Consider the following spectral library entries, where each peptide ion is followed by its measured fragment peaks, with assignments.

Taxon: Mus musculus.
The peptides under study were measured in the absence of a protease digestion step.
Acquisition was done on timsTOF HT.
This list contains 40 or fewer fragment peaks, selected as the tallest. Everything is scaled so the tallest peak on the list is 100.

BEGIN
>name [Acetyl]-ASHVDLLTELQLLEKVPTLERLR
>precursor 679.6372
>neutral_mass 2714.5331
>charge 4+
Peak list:
797.99	100 y13++;
620.87	83 y10++;
733.96	83 y12++;
677.42	73 y11++;
665.33	61 b6+;
778.41	53 b7+;
556.35	47 y9++;
677.91	38;
495.75	34 b9-H2O++;
854.54	31;
767.71	29;
677.41	28;
442.77	27 y7++;
526.65	27;
789.48	26 y13-NH3++;
338.14	25 b3+;
619.18	24;
532.66	23;
675.40	23;
570.69	22;
970.08	21;
651.88	21;
861.44	20 b8-H2O+;
697.39	19;
687.64	19;
578.36	19;
763.80	19;
621.38	19;
858.41	18;
431.23	18 b8-H2O++;
527.32	18;
902.81	18;
519.80	17;
987.05	17;
408.24	17;
438.22	17;
652.13	17;
798.50	17;
440.24	16 b8++;
854.52	16 y14++
END
Reliability: 99%

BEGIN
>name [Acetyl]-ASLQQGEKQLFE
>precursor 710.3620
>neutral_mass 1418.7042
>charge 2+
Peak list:
570.29	100 b5+;
296.16	95 b3-H2O+;
556.31	95;
295.13	88 y2+;
627.31	80 b6+;
961.46	72 y8-NH3+;
1013.51	70;
757.35	66;
681.41	63;
268.16	62;
506.76	58 b9++;
851.43	56;
450.23	56;
553.78	54 y9++;
314.17	53 b3+;
832.43	53 y7-H2O+;
793.42	47 y6+;
812.43	47;
961.49	46;
664.37	44 y5+;
667.34	44;
563.30	43 b10++;
1012.51	41 b9+;
442.72	41 b8++;
457.24	40 internal-SLQQ;
685.37	40;
1125.58	38 b10+;
850.42	36 y7+;
704.37	35;
571.29	35;
182.09	34;
824.76	33;
821.47	33;
824.38	33;
583.37	33;
454.30	32;
315.16	31 internal-GEK;
839.82	31;
787.09	30;
795.42	30
END
Reliability: 99%